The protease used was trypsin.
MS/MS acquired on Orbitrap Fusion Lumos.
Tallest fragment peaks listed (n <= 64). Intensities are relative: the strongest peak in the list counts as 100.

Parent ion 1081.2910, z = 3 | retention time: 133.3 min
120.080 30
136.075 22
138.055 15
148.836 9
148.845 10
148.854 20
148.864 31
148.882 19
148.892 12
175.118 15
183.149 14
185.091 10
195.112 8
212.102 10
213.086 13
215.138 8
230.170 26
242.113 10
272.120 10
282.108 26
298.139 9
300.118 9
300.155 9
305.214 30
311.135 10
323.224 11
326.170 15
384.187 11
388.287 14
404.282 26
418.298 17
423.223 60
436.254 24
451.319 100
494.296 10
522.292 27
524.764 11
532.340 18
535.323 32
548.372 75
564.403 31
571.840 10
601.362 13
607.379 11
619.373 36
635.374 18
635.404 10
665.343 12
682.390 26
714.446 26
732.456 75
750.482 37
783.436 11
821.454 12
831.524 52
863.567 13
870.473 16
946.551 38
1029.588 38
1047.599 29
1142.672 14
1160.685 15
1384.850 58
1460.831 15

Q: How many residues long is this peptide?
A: A total of 24 residues.

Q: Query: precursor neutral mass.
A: In daltons, 3240.851, from (m/z − 1.00728) × 3.

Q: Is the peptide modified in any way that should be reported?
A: Yes, specifically a TMTpro tag on the N-terminus and a TMTpro tag on K24.

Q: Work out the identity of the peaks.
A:
451.319: y1 +K[TMTpro]
564.403: y2 +I
750.482: y3 +W
863.567: y4 +L
1384.850: y9
404.282: b1 +[TMTpro]-V
532.340: b2 +Q
619.373: b3 +S
732.456: b4 +L
831.524: b5 +V
946.551: b6 +D
1047.599: b7 +T
1160.685: b8 +I
601.362: b3-H2O
714.446: b4-H2O
1029.588: b7-H2O
1142.672: b8-H2O
185.091: int DP-CO
195.112: int PP
213.086: int DP
215.138: int TI
282.108: int PDS-H2O
300.118: int PDS
300.155: int LAD
326.170: int PID
423.223: int PPID
522.292: int PPIDV
635.374: int PPIDVL
305.214: tag ion

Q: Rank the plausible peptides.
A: [TMTpro]-VQSLVDTILADPDSVPPIDVLWIK[TMTpro] (99%)

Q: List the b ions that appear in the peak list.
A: b1, b2, b3, b4, b5, b6, b7 and b8.